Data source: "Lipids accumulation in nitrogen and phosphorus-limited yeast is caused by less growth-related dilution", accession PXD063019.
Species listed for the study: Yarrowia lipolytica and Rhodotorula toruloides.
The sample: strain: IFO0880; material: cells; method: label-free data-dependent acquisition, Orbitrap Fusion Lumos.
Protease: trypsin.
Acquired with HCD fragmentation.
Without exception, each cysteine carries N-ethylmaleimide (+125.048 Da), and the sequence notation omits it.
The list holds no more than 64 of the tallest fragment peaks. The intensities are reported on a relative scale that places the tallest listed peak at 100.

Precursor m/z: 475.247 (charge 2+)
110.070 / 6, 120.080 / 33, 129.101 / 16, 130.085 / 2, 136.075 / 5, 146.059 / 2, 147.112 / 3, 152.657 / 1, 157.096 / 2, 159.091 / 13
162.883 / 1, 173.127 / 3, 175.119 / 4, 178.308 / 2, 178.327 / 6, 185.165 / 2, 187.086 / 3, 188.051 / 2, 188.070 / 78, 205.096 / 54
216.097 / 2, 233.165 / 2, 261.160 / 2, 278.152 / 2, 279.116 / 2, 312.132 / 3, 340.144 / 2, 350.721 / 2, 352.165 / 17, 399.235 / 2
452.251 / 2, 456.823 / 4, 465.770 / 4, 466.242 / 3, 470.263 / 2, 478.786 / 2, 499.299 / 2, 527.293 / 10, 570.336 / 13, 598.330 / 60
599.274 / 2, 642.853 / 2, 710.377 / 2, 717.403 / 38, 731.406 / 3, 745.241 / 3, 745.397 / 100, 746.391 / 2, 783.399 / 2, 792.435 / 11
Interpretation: RIEGAAFW [95%]
Modifications: none
Molecular formula: C45H64N12O11
Monoisotopic mass: 948.4818 Da
Matched intensity: 65%
Bond coverage: 4 of 7
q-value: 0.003
Stretches of unproven order: R1-E3, G4-A5
Ion assignments:
110.070 / 6 (?), 120.080 / 33 (imm(F)), 129.101 / 16 (?), 130.085 / 2 (?), 136.075 / 5 (?), 146.059 / 2 (?), 147.112 / 3 (?), 152.657 / 1 (?), 157.096 / 2 (?), 159.091 / 13 (imm(W))
162.883 / 1 (?), 173.127 / 3 (?), 175.119 / 4 (?), 178.308 / 2 (?), 178.327 / 6 (?), 185.165 / 2 (?), 187.086 / 3 (y_1-18), 188.051 / 2 (?), 188.070 / 78 (?), 205.096 / 54 (y_1)
216.097 / 2 (?), 233.165 / 2 (?), 261.160 / 2 (?), 278.152 / 2 (?), 279.116 / 2 (?), 312.132 / 3 (?), 340.144 / 2 (?), 350.721 / 2 (?), 352.165 / 17 (y_2), 399.235 / 2 (b_3)
452.251 / 2 (?), 456.823 / 4 (?), 465.770 / 4 (?), 466.242 / 3 (precursor-18^2+), 470.263 / 2 (?), 478.786 / 2 (?), 499.299 / 2 (a_5), 527.293 / 10 (b_5), 570.336 / 13 (a_6), 598.330 / 60 (b_6)
599.274 / 2 (?), 642.853 / 2 (?), 710.377 / 2 (?), 717.403 / 38 (a_7), 731.406 / 3 (?), 745.241 / 3 (?), 745.397 / 100 (b_7), 746.391 / 2 (?), 783.399 / 2 (?), 792.435 / 11 (?)